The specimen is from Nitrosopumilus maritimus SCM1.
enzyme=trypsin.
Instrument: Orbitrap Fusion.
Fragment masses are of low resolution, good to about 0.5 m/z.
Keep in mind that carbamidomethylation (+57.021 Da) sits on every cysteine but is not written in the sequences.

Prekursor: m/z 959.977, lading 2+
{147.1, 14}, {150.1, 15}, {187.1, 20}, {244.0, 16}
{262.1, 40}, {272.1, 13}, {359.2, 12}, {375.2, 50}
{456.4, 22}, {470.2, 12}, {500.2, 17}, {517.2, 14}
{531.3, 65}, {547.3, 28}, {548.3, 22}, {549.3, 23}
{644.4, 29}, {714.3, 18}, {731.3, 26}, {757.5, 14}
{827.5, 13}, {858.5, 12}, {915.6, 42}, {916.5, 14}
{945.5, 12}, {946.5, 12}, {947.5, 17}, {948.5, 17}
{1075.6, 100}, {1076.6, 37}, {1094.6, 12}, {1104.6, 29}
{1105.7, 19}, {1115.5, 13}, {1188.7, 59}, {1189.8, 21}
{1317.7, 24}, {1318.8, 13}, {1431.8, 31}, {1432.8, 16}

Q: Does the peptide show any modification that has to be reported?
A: No, nothing to report.

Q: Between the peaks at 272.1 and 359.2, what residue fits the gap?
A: Gap: 87.1 | Match: serine (S) | Residue mass: 87.0

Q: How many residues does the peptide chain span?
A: 18 residues.

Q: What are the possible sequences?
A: DVGSENEICGTLIGVIDK - 0.99

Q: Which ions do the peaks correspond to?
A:
147.1 → y(1)
187.1 → a(2)
244.0 → a(3) or y(2)-H2O
262.1 → y(2)
272.1 → b(3)
359.2 → b(4)
375.2 → y(3)
456.4 → y(4)-H2O
470.2 → b(5)-H2O
531.3 → y(5)
644.4 → y(6)
714.3 → b(7)-NH3
731.3 → b(7)
757.5 → y(7)
827.5 → b(8)-NH3
858.5 → y(8)
915.6 → y(9)
916.5 → y(9) 13C
1075.6 → y(10)
1076.6 → y(10) 13C
1188.7 → y(11)
1189.8 → y(11) 13C
1317.7 → y(12)
1318.8 → y(12) 13C
1431.8 → y(13)
1432.8 → y(13) 13C

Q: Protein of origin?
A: isopentenyl-diphosphate Delta-isomerase (Nmar_0313, A9A425), residues 108 to 125.

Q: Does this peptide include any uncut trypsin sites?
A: The peptide contains none.

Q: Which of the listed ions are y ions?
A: y1, y2, y3, y5, y6, y7, y8, y9, y10, y11, y12 and y13.